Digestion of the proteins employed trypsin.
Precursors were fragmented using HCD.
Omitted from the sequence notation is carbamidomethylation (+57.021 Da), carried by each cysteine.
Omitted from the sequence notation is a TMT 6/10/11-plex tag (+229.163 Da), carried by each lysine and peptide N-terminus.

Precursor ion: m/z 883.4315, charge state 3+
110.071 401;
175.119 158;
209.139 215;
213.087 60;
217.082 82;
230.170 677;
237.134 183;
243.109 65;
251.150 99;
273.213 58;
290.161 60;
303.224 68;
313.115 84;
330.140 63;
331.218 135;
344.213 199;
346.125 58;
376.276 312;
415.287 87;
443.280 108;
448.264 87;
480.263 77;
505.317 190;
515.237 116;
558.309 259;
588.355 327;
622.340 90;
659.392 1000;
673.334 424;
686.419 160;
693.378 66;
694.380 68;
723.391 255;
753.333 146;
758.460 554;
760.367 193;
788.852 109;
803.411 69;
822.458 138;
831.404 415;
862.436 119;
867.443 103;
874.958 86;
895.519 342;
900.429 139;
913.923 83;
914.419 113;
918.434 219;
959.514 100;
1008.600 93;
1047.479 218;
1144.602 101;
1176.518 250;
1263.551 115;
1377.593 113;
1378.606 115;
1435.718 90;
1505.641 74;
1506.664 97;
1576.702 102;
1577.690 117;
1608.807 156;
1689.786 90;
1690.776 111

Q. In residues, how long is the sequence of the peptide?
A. The peptide is 20 residues long.

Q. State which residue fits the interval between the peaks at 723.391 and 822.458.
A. The observed gap, 99.067, agrees with the residue mass of valine (V), 99.068.

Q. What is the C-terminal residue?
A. Lysine, K.

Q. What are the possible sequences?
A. {"NVDDSASEESNQALHVAM[+15.9949]EK": "secure"}

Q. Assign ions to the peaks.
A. 110.071 imm. H, 209.139 int(HV-CO), 217.082 int(SE), 230.170 tag ion, 237.134 int(HV), 243.109 int(NQ), 251.150 int(LH), 330.140 int(SNQ), 344.213 b1, 346.125 int(SEE), 376.276 y1, 415.287 a2, 443.280 b2, 448.264 y6-CH4SO++, 480.263 y6++, 505.317 y2, 558.309 b3, 588.355 y3-CH4SO, 659.392 y4-CH4SO, 673.334 b4, 693.378 y10++, 723.391 y4, 758.460 y5-CH4SO, 760.367 b5, 803.411 a6, 822.458 y5, 831.404 b6, 895.519 y6-CH4SO, 900.429 b7-H2O, 913.923 b15++, 914.419 b15++ isotope, 918.434 b7, 959.514 y6, 1008.600 y7-CH4SO, 1047.479 b8, 1176.518 b9, 1263.551 b10, 1377.593 b11, 1378.606 b11 isotope, 1505.641 b12, 1576.702 b13, 1689.786 b14, 1690.776 b14 isotope

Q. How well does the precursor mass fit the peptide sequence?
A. The deviation from the calculated m/z of 883.4340 is -2.8 ppm.

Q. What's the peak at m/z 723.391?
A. The signal at m/z 723.391 corresponds to y4, namely the last 4 residues (AMEK), charge 1+.

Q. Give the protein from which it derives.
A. Golgin subfamily A member 2 (Golga2, Q921M4, Mus musculus), residues 785 to 804.

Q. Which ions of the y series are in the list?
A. y1, y2, y4, y5, y6 and y10.